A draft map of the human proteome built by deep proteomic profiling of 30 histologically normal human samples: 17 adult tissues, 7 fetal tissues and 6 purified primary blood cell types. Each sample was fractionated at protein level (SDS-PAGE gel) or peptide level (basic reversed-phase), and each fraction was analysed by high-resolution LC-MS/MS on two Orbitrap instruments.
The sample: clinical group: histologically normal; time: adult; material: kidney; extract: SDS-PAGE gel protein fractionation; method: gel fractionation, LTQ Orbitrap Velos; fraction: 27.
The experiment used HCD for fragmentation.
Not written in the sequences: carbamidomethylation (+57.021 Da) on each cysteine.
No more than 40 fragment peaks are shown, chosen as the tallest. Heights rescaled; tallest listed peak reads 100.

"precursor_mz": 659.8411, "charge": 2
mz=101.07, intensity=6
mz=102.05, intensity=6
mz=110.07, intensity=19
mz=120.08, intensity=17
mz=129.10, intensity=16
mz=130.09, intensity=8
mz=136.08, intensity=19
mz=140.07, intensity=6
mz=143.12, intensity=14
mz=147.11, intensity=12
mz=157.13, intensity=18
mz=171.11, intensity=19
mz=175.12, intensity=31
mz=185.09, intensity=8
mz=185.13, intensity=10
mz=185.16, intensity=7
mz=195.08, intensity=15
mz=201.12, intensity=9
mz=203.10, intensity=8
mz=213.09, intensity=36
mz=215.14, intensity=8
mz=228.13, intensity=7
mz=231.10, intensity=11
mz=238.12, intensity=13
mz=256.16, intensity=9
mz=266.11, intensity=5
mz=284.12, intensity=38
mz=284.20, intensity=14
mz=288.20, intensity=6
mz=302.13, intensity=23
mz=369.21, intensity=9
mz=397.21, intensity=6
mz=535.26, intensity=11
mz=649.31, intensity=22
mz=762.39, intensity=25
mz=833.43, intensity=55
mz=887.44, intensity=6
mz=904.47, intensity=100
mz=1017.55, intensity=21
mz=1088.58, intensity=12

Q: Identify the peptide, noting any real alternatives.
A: ETAIAALNSCLR [very high]

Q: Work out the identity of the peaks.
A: a1 102.05; internal-AI-CO 157.13; y1 175.12; internal-AI 185.13; a2 203.10; b2-H2O 213.09; internal-LN 228.13; b2 231.10; internal-AIA 256.16; b3-H2O 284.12; y2 288.20; b3 302.13; b4-H2O 397.21; y4 535.26; y5 649.31; y6 762.39; y7 833.43; y8-NH3 887.44; y8 904.47; y9 1017.55; y10 1088.58

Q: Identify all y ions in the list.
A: y1, y2, y4, y5, y6, y7, y8, y9 and y10.

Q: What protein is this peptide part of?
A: Talin-1 (TLN1, Q9Y490), residues 1662 to 1673.

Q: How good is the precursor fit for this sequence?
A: A theoretical m/z of 659.8428 puts the error at -2.6 ppm.

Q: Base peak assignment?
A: Peak at m/z 904.47, assigned y8: the last 8 residues (AALNSCLR), charge 1+.